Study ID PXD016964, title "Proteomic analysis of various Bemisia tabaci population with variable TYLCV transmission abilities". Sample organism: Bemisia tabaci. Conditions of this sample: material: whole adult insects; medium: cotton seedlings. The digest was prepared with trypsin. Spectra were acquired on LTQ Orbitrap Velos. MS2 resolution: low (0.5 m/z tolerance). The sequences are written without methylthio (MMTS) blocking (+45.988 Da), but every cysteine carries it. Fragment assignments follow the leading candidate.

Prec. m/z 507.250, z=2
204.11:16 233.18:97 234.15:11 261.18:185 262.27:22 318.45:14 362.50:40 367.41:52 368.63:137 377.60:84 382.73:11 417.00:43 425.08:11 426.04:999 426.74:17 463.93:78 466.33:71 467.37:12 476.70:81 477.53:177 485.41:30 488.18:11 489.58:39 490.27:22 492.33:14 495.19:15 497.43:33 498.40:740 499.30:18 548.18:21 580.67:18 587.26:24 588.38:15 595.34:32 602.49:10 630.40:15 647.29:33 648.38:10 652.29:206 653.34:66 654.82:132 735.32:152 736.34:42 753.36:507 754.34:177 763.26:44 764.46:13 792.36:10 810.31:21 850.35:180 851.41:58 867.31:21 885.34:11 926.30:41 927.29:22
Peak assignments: y3 +YGK at 367.41; y4 +V at 466.33; y5 +E at 595.34; y6 +G at 652.29; y7 +T at 753.36; y7(2+) at 377.60; y8 +P at 850.35; y8(2+) at 426.04; b2 +YP at 261.18; b5 +TGE at 548.18; b6 +V at 647.29; b7 +Y at 810.31; b8 +G at 867.31; y7-H2O at 735.32; a2 at 233.18; precursor-H2O(2+) at 498.40; y4 isotope at 467.37; b6 isotope at 648.38; y6 isotope at 653.34; y7 isotope at 754.34; y8 isotope at 851.41
Interpretation: YPTGEVYGK [secure, 99%]
Molecular formula: C47H68N10O15 | Theoretical neutral mass: 1012.4866 Da | Share of listed intensity explained: 75% | Backbone bonds with an ion: 8 of 8 | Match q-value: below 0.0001 | Species: Bemisia tabaci | Precursor neutral mass: 1012.485 Da | Residues the ladder does not order: none